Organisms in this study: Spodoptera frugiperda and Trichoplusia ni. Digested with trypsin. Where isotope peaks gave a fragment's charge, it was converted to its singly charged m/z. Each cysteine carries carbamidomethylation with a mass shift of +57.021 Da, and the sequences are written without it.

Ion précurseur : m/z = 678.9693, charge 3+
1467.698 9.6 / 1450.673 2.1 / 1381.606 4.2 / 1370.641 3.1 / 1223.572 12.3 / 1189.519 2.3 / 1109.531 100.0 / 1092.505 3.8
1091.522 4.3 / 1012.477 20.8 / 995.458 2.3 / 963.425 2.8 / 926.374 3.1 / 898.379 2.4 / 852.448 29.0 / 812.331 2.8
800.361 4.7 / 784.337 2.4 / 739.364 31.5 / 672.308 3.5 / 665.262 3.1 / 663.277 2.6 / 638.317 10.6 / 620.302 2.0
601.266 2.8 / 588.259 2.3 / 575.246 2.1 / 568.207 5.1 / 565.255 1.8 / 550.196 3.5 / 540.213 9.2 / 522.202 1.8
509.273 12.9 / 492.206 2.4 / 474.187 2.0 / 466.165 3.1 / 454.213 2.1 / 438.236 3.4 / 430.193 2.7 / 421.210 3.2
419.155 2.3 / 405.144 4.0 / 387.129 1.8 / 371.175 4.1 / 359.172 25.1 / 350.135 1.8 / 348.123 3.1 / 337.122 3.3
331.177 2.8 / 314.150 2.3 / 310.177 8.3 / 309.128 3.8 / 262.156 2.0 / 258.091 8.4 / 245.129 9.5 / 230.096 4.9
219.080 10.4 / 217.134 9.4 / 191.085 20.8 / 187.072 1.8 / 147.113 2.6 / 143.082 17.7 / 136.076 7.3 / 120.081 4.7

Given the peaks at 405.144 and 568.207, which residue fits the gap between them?
Taking the difference yields 163.063, in agreement with tyrosine (Y), residue mass 163.063.

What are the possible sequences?
SMEGYPFNPCLTEAQYK (0.99)

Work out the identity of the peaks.
1109.531 is y9; 739.364 is y6; 852.448 is y7; 359.172 is PFN internal; 1012.477 is y8; 191.085 is a2; 509.273 is y4; 1223.572 is y10; 638.317 is y5; 219.080 is b2; 1467.698 is y12; 245.129 is PF internal; 217.134 is PF-CO internal; 540.213 is a5; 258.091 is PC internal; 310.177 is y2; 136.076 is immonium Y; 568.207 is b5; 230.096 is PC-CO internal; 120.081 is immonium F; 1091.522 is y9-H2O; 371.175 is PCL internal; 405.144 is b4; 1092.505 is y9-NH3; 672.308 is PCLTEA internal; 550.196 is b5-H2O; 438.236 is y3; 421.210 is y3-NH3; 665.262 is b6; 1370.641 is y11; 348.123 is b3; 926.374 is b8; 601.266 is PCLTE internal; 812.331 is b7; 430.193 is TEAQ internal; 147.113 is y1; 784.337 is a7; 898.379 is a8; 995.458 is y8-NH3; 1450.673 is y12-NH3; 620.302 is y5-H2O; 350.135 is EGY internal; 187.072 is EG internal

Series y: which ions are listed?
y1, y2, y3, y4, y5, y6, y7, y8, y9, y10, y11 and y12.